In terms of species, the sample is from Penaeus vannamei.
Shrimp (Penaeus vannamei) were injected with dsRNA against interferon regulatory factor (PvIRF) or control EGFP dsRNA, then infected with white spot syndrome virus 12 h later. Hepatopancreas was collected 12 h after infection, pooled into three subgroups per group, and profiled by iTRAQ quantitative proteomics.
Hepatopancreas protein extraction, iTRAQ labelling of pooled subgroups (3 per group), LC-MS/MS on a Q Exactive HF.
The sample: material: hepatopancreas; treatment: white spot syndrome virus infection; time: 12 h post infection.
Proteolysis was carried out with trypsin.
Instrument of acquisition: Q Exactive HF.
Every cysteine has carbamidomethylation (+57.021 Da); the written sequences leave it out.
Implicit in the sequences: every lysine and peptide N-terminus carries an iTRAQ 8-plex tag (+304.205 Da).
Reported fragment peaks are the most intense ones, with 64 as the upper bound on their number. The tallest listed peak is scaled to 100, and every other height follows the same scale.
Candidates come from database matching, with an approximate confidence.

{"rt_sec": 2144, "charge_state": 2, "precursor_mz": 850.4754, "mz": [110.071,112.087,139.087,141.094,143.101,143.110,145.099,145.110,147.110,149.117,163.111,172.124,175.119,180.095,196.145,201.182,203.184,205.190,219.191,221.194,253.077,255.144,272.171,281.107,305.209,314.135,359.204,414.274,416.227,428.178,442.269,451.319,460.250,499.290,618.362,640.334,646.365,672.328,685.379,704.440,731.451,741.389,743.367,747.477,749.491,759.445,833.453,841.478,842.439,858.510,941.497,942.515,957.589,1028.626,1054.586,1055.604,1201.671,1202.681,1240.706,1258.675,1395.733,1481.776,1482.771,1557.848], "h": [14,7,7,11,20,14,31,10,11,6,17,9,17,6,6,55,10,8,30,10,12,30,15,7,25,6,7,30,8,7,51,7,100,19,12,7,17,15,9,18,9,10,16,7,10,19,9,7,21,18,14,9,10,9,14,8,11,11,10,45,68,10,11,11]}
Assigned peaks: 175.119 = y1 +R | 272.171 = y2 +P | 359.204 = y3 +S | 460.250 = y4 +T | 672.328 = y6 +PD | 743.367 = y7 +A | 842.439 = y8 +V | 941.497 = y9 +V | 1054.586 = y10 +L | 1201.671 = y11 +F | 1258.675 = y12 +G | 442.269 = b1 +H | 499.290 = b2 +G | 646.365 = b3 +F | 759.445 = b4 +L | 858.510 = b5 +V | 957.589 = b6 +V | 1028.626 = b7 +A | 1240.706 = b9 +PD | 255.144 = y2-NH3 | 414.274 = a1 | 618.362 = a3 | 731.451 = a4 | 841.478 = precursor-H2O 2+ | 314.135 = internal-PDT | 110.071 = immonium H | 112.087 = immonium R-NH3 | 1202.681 = y11 M+1
Rank 1: HGFLVVAPDTSPR [99%]
Modified residues: only the fixed ones
Monoisotopic mass: 1698.9360 Da
Backbone bonds with an ion: 11 of 12
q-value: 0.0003
Stretches of unproven order: P8-D9